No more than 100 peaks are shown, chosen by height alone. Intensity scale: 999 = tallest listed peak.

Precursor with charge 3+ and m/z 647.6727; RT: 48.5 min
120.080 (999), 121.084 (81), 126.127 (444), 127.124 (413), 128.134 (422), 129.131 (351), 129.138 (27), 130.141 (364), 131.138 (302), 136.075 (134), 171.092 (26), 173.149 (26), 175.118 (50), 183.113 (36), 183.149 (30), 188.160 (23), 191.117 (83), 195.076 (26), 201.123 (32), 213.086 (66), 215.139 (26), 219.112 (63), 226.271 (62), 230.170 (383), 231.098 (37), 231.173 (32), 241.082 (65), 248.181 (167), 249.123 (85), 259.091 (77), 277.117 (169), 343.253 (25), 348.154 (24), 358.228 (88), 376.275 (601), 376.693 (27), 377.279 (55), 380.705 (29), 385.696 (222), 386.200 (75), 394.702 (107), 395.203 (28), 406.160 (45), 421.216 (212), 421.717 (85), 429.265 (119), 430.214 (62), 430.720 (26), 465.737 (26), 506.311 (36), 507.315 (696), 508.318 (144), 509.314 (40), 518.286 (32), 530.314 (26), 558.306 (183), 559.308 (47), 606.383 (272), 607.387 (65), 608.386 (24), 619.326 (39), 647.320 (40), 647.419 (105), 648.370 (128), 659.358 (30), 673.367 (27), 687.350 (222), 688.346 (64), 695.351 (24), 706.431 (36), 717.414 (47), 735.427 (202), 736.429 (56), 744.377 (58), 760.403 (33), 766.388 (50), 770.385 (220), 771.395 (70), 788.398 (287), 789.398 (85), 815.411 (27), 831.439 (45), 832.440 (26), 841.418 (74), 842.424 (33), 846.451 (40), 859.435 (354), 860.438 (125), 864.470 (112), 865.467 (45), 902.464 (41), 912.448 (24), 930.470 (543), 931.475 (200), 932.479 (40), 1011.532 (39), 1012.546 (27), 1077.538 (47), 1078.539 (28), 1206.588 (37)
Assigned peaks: 376.275 -> y1, 507.315 -> y2, 606.383 -> y3, 735.427 -> y4, 864.470 -> y5, 1011.532 -> y6, 358.228 -> b1, 429.265 -> b2, 558.306 -> b3, 687.350 -> b4, 788.398 -> b5, 859.435 -> b6, 930.470 -> b7, 1077.538 -> b8, 1206.588 -> b9, 717.414 -> y4-H2O, 846.451 -> y5-H2O, 770.385 -> b5-H2O, 841.418 -> b6-H2O, 530.314 -> a3, 659.358 -> a4, 760.403 -> a5, 831.439 -> a6, 191.117 -> internal-AF-CO, 213.086 -> internal-ET-H2O, 219.112 -> internal-AF, 231.098 -> internal-ET, 241.082 -> internal-EE-H2O, 249.123 -> internal-FE-CO, 259.091 -> internal-EE, 277.117 -> internal-FE, 348.154 -> internal-AFE, 406.160 -> internal-FEE, 120.080 -> immonium F, 230.170 -> whole tag, 126.127 -> reporter ion, 127.124 -> reporter ion, 128.134 -> reporter ion, 129.131 -> reporter ion, 129.138 -> reporter ion, 130.141 -> reporter ion, 131.138 -> reporter ion, 121.084 -> immonium F iso1, 231.173 -> whole tag iso1, 377.279 -> y1 iso1, 508.318 -> y2 iso1, 559.308 -> b3 iso1, 607.387 -> y3 iso1, 608.386 -> y3 iso2, 736.429 -> y4 iso1, 771.395 -> b5-H2O iso1, 789.398 -> b5 iso1, 832.440 -> a6 iso1, 842.424 -> b6-H2O iso1, 860.438 -> b6 iso1, 865.467 -> y5 iso1, 931.475 -> b7 iso1, 932.479 -> b7 iso2, 1078.539 -> b8 iso1
Peptide candidates: {"(tmt)-QAEETAAFEEVMK(tmt)": "secure"}
Modifications: a TMT 6/10/11-plex tag on the N-terminus and a TMT 6/10/11-plex tag on K13
Calculated mass: 1939.9967 Da
Error: -0.2 ppm
Share of listed intensity explained: 81%
Backbone bonds with an ion: 12 of 12
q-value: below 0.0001
Species: Homo sapiens
Order taken from the database: none

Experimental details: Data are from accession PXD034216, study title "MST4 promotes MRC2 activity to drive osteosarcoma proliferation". The sample material stems from Homo sapiens. Proteins were subjected to digestion with trypsin. Data were collected with HCD fragmentation on Orbitrap Fusion.